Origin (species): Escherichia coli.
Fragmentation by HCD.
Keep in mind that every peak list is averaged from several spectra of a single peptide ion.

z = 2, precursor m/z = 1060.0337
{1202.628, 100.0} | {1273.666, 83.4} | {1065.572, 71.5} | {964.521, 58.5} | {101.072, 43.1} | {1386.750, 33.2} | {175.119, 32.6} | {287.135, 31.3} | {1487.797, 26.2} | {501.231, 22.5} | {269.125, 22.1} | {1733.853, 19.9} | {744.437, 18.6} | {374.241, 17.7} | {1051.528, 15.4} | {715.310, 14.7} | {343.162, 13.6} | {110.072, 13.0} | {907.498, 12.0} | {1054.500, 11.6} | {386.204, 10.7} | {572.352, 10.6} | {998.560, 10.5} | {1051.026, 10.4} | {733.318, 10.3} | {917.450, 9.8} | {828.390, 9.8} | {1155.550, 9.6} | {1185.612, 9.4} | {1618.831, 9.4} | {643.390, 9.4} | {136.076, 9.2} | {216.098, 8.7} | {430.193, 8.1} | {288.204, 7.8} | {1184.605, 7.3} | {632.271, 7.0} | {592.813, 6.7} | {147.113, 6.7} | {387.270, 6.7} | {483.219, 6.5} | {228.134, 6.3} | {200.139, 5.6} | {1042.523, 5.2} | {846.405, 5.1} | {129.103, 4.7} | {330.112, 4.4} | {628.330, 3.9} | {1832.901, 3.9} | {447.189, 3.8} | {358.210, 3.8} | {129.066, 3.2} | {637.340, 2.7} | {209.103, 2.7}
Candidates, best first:
- ASQVDMTLAHTGYTAGQVLR (confidence 0.99)
Modified residues: none | Molecular formula: C90H147N27O30S | Calculated mass: 2118.0528 Da | Intensity explained: 92% | Source protein: L-lactate permease (lldP, P33231) | Residues the ladder does not order: A1-Q3, G16-Q17
Peak annotations: 175.119 = y1, 288.204 = y2, 387.270 = y3, 572.352 = y5, 643.390 = y6, 744.437 = y7, 907.498 = y8, 964.521 = y9, 1065.572 = y10, 1202.628 = y11, 1273.666 = y12, 637.340 = y12++, 1386.750 = y13, 1487.797 = y14, 1618.831 = y15, 1733.853 = y16, 287.135 = b3, 386.204 = b4, 501.231 = b5, 632.271 = b6, 733.318 = b7, 846.405 = b8, 1054.500 = b10, 1155.550 = b11, 1185.612 = y11-NH3, 592.813 = y11-H2O++, 628.330 = y12-H2O++, 269.125 = b3-H2O, 483.219 = b5-H2O, 715.310 = b7-H2O, 828.390 = b8-H2O, 358.210 = a4, 1051.026 = parent-H2O++, 1051.528 = parent-NH3++, 129.066 = int AG, 200.139 = int QV-CO, 209.103 = int AH, 216.098 = int SQ, 228.134 = int QV, 343.162 = int QVD, 430.193 = int SQVD, 447.189 = int VDMT, 101.072 = imm. Q, 110.072 = imm. H, 136.076 = imm. Y